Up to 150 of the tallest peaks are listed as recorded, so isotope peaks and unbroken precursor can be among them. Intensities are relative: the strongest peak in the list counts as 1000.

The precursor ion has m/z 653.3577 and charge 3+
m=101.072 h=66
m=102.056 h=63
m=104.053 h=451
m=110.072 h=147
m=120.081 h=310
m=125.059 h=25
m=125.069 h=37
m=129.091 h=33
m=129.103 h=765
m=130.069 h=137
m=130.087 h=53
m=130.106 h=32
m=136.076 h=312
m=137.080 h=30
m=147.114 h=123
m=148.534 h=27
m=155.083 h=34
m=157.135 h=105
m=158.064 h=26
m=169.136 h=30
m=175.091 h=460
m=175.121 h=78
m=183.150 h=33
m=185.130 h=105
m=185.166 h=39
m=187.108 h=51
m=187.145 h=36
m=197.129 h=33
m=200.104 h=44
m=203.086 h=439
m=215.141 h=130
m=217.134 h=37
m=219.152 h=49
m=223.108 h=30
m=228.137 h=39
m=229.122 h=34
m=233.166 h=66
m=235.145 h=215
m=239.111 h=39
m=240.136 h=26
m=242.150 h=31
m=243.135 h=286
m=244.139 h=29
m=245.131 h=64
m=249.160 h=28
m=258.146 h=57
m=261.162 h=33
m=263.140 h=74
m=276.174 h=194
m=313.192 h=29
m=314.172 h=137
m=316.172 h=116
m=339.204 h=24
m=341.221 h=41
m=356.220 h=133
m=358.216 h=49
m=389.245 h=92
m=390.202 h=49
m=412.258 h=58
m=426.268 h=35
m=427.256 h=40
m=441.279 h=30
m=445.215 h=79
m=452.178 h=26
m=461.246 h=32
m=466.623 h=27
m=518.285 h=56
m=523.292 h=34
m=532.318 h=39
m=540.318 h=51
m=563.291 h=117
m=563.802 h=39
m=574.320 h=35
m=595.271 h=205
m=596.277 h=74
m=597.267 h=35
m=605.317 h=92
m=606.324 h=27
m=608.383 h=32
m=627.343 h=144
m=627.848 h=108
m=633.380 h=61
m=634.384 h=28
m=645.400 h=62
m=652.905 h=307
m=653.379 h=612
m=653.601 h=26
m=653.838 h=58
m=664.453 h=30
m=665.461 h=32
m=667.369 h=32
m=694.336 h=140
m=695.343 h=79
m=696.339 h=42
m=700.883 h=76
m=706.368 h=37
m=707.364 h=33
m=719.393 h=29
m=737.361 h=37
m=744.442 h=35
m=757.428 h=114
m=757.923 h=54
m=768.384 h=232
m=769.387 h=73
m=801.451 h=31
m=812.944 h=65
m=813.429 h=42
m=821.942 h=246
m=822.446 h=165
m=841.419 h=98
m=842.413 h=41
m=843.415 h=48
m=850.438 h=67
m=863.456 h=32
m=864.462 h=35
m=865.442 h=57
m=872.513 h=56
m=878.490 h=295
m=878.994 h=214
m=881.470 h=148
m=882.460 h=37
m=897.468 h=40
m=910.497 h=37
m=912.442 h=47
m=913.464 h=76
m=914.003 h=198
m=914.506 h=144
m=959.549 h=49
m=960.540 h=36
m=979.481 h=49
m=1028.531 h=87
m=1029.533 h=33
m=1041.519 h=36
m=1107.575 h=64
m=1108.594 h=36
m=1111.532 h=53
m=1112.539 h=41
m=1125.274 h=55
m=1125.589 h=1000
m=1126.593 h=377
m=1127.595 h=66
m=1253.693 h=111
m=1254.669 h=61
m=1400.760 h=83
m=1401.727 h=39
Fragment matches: 147.114 -> y1, 389.245 -> y3, 518.285 -> y4, 605.317 -> y5, 768.384 -> y6, 881.470 -> y7, 1028.531 -> y8, 1125.589 -> y9, 563.291 -> y9++, 1253.693 -> y10, 627.343 -> y10++, 1400.760 -> y11, 700.883 -> y11++, 757.428 -> y12++, 821.942 -> y13++, 878.490 -> y14++, 914.003 -> y15++, 203.086 -> b2, 316.172 -> b3, 445.215 -> b4, 129.103 -> y1-H2O, 130.087 -> y1-NH3, 258.146 -> y2-H2O, 130.069 -> y2-NH3++, 863.456 -> y7-H2O, 1107.575 -> y9-H2O, 812.944 -> y13-H2O++, 813.429 -> y13-NH3++, 897.468 -> b15-H2O++, 175.091 -> a2, 157.135 -> internal-AL-CO, 185.130 -> internal-AL, 215.141 -> internal-LE-CO, 217.134 -> internal-PF-CO, 233.166 -> internal-LF-CO, 243.135 -> internal-LE, 245.131 -> internal-PF, 261.162 -> internal-LF, 276.174 -> internal-FK, 314.172 -> internal-ALE, 356.220 -> internal-LEL, 358.216 -> internal-PFI, 390.202 -> internal-ELF, 427.256 -> internal-ALEL, 737.361 -> internal-PFIYSE, 102.056 -> immonium E, 104.053 -> immonium M, 120.081 -> immonium F, 136.076 -> immonium Y, 130.106 -> y1-H2O isotope, 137.080 -> immonium Y isotope, 244.139 -> internal-LE isotope, 606.324 -> y5 isotope, 627.848 -> y10++ isotope, 757.923 -> y12++ isotope, 769.387 -> y6 isotope, 822.446 -> y13++ isotope, 864.462 -> y7-H2O isotope, 878.994 -> y14++ isotope, 914.506 -> y15++ isotope, 1029.533 -> y8 isotope, 1126.593 -> y9 isotope, 1127.595 -> y9 2nd isotope
Call: MALELFKPFIYSELEK [very high, 99%]
Calculated mass: 1957.0271 Da
Share of listed intensity explained: 66%
Bond coverage: 14 of 15
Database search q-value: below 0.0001
Species: Nitratidesulfovibrio vulgaris
Observed mass: 1957.051 Da

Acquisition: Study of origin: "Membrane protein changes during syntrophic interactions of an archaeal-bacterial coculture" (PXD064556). Species listed for the study: Nitratidesulfovibrio vulgaris str. Hildenborough and Methanococcus maripaludis S2. Experimental condition: material: whole cells; medium: CCMA medium, anaerobic, 37 °C; time: stationary phase. The peptides come from proteins digested with trypsin. Peptides were fragmented with HCD and the spectra were recorded on Orbitrap Exploris 480.